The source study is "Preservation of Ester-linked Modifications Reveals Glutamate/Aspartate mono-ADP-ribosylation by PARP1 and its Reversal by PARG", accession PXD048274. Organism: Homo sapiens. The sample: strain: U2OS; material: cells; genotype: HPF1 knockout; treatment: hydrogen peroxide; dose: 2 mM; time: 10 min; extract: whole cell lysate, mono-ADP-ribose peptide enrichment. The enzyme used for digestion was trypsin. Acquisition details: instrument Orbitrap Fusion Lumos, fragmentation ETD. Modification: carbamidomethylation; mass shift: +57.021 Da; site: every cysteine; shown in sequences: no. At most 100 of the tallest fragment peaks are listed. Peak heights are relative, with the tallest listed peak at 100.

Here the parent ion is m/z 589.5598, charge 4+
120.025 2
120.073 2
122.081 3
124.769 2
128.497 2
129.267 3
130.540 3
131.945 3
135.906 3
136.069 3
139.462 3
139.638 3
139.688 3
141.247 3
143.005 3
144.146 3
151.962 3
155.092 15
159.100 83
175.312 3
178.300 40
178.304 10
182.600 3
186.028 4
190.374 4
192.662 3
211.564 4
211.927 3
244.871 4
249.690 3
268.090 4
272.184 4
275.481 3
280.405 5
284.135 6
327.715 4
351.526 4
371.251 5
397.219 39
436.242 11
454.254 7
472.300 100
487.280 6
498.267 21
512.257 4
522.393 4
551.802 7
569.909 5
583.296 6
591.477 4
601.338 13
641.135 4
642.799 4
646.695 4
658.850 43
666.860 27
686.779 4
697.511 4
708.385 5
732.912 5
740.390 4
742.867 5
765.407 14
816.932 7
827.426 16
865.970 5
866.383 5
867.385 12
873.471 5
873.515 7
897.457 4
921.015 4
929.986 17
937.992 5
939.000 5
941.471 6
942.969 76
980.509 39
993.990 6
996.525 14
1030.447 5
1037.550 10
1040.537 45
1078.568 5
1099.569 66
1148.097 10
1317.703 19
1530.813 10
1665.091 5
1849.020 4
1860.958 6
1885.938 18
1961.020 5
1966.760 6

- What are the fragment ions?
  - c1, 155.09
- z1, 159.10
- z2, 272.18
- c2, 284.14
- z3, 371.25
- c3, 397.22
- z4, 472.30
- z9++, 487.28
- c4, 498.27
- z10++, 551.80
- z11++, 601.34
- z12++, 658.85
- z13++, 708.39
- c6, 740.39
- c13++, 742.87
- z14++, 765.41
- c7, 827.43
- z8+H, 873.52
- z17++, 929.99
- c8, 941.47
- c17++, 942.97
- z18++, 980.51
- c9, 1040.54
- c20++, 1099.57
- z12+H, 1317.70
- z14+H, 1530.81
- z18+H, 1961.02

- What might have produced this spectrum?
  HELTEISNVDVETQSGKTVIR, 99%